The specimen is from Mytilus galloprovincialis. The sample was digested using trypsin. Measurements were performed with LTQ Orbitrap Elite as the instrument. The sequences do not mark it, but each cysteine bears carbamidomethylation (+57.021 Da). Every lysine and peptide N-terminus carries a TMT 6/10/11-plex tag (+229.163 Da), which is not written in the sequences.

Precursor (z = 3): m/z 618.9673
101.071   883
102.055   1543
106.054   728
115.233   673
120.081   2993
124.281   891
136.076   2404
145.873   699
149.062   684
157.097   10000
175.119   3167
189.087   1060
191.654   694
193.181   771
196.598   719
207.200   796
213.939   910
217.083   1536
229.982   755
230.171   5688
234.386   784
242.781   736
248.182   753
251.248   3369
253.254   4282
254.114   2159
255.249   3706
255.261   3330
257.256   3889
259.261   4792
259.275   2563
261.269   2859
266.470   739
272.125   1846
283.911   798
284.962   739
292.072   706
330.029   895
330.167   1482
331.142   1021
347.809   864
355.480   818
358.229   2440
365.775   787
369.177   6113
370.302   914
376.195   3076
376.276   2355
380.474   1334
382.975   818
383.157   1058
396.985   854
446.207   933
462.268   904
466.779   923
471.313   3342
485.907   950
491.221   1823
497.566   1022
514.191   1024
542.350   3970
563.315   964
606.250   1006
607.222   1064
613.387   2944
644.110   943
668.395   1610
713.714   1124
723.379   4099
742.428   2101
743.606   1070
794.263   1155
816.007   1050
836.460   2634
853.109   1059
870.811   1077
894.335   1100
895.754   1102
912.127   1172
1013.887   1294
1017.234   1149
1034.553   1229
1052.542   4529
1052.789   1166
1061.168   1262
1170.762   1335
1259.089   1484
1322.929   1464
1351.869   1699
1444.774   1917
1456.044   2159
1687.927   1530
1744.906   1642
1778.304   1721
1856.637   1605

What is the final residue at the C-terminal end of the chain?
R, arginine.

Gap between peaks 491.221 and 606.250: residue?
The gap comes to 115.029. The residue that fits is aspartate (D), residue mass 115.027.

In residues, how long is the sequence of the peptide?
Length: 15 residues.

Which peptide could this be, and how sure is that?
QLAAETQMFDDGSGR
Estimated confidence: very strong, 99%

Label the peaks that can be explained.
175.119,y1
376.195,y4
491.221,y5
606.250,y6
358.229,b1
471.313,b2
542.350,b3
613.387,b4
742.428,b5
101.071,imm. Q
102.055,imm. E
120.081,imm. F
230.171,whole tag

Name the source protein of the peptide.
Advillin (MGAL_10B091153, A0A8B6C2D1), residues 404 to 418; number of other genes with the same peptide: 1.

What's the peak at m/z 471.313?
You are looking at b2 at m/z 471.313, which corresponds to the first 2 residues (QL), charge 1+.

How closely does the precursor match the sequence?
Theory gives m/z 618.9666; the error is then +1.1 ppm.